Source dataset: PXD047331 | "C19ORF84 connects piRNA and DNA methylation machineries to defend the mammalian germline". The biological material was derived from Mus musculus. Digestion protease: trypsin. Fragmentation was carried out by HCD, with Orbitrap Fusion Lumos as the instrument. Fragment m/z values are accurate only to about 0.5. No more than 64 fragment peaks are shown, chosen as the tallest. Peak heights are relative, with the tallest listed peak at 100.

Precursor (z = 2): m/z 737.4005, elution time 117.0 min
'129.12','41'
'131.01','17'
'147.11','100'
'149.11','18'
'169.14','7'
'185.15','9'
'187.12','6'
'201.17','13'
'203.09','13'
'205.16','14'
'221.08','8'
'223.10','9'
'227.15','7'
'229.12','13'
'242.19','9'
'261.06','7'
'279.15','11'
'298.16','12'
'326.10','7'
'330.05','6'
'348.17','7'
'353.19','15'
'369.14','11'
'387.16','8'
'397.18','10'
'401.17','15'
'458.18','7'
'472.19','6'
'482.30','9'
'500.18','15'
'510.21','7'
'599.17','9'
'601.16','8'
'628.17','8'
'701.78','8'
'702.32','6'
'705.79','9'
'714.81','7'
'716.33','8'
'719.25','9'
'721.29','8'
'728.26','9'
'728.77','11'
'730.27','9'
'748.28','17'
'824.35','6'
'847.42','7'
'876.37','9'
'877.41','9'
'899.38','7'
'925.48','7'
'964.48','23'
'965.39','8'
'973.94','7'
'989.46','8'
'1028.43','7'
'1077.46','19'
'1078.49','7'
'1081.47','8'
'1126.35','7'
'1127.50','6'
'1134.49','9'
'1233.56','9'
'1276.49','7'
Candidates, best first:
  APEVLSEDILLM(+15.99)K 0.99
Theoretical neutral mass: 1472.7796 Da
Cleavages seen: 8 of 12
Fragment ions: 129.12 = y1-H2O; 147.11 = y1; 169.14 = b2; 298.16 = b3; 369.14 = a4; 397.18 = b4; 482.30 = a5; 510.21 = b5; 701.78 = y12++; 728.26 = p-H2O++; 748.28 = y6; 824.35 = b8-NH3; 877.41 = y7; 964.48 = y8; 965.39 = y8 isotope; 1077.46 = y9; 1078.49 = y9 isotope